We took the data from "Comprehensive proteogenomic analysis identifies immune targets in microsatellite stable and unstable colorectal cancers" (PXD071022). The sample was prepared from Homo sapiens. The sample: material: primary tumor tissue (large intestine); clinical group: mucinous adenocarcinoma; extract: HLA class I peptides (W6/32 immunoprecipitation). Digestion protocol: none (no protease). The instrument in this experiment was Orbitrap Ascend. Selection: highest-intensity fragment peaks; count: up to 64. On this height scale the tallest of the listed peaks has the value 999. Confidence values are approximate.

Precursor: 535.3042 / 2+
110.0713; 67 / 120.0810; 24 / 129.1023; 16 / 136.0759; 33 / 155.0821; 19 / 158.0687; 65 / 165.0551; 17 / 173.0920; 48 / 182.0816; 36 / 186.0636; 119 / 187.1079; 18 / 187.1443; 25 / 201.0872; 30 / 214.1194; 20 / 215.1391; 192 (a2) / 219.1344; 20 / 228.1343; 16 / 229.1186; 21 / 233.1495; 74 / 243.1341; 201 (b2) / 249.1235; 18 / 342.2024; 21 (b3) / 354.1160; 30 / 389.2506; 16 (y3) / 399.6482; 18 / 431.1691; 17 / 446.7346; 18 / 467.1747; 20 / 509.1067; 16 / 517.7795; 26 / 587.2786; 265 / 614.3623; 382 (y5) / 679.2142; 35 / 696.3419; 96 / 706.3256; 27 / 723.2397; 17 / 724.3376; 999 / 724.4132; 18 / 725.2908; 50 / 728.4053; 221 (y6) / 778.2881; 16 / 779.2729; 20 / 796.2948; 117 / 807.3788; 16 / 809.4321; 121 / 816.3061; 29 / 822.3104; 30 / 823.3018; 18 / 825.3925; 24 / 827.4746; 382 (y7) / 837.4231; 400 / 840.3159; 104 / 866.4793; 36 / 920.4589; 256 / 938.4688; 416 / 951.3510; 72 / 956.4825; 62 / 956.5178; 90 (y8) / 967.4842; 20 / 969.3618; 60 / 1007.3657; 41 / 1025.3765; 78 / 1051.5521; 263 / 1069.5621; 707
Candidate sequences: {"IEVNPQTRI": "98%"}
Explained intensity: 22% | Bonds covered: 5 of 8 | From protein: Ribosomal RNA small subunit methyltransferase NEP1 (EMG1, Q92979) | Position in protein: 118-126 | Measured neutral mass: 1068.594 Da | Residues whose order the peaks leave open: P5-Q6, T7-I9